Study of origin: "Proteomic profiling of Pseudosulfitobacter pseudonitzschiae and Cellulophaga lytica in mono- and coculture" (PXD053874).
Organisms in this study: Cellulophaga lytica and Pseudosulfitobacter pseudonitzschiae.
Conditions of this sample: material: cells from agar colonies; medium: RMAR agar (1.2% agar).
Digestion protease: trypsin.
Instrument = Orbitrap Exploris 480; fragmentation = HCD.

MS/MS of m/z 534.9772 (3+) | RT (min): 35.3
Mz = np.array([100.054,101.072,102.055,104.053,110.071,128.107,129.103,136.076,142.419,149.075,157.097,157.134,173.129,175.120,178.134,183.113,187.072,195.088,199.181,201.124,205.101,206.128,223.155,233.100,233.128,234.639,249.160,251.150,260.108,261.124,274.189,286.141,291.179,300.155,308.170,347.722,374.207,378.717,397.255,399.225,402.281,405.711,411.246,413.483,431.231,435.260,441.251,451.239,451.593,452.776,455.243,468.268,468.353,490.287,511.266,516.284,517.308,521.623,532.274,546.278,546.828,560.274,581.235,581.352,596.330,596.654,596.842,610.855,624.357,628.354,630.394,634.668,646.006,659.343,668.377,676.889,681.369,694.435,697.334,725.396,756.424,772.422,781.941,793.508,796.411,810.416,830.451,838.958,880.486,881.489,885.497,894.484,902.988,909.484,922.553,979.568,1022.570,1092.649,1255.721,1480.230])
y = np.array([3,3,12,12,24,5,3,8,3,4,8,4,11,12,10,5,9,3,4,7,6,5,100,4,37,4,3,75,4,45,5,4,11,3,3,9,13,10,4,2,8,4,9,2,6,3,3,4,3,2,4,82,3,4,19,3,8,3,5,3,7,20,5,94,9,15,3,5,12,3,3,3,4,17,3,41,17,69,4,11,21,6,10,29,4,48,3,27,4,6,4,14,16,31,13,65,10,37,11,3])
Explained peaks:
- 175.120: y1 +R
- 274.189: y2 +V
- 411.246: y3 +H
- 206.128: y3++
- 468.268: y4 +G
- 234.639: y4++
- 581.352: y5 +L
- 291.179: y5++
- 694.435: y6 +L
- 347.722: y6++
- 793.508: y7 +V
- 397.255: y7++
- 922.553: y8 +E
- 979.568: y9 +G
- 490.287: y9++
- 1092.649: y10 +I
- 546.828: y10++
- 1255.721: y11 +Y
- 628.354: y11++
- 676.889: y12++ +P
- 451.593: y12+++
- 251.150: b2 +HI
- 511.266: b4 +PY
- 624.357: b5 +I
- 681.369: b6 +G
- 810.416: b7 +E
- 405.711: b7++
- 909.484: b8 +V
- 455.243: b8++
- 1022.570: b9 +L
- 596.842: b11++ +LG
- 451.239: y4-NH3
- 452.776: y8-H2O++
- 668.377: y12-NH3++
- 223.155: a2
- 881.489: a8
- 187.072: int. GE
- 195.088: int. GH
- 233.128: int. PY-CO
- 261.124: int. PY
- 286.141: int. GEV
- 300.155: int. IGE
- 308.170: int. LGH
- 374.207: int. IPY
- 399.225: int. IGEV
- 431.231: int. PYIG
- 560.274: int. PYIGE
- 659.343: int. PYIGEV
- 102.055: immonium E
- 110.071: immonium H
- 136.076: immonium Y
Putative peptide: HIPYIGEVLLGHVR (99%)
Mods: none
Theoretical neutral mass: 1601.9042 Da
Share of listed intensity explained: 77%
Cleavages seen: 12 of 13
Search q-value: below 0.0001
Neutral mass: 1601.910 Da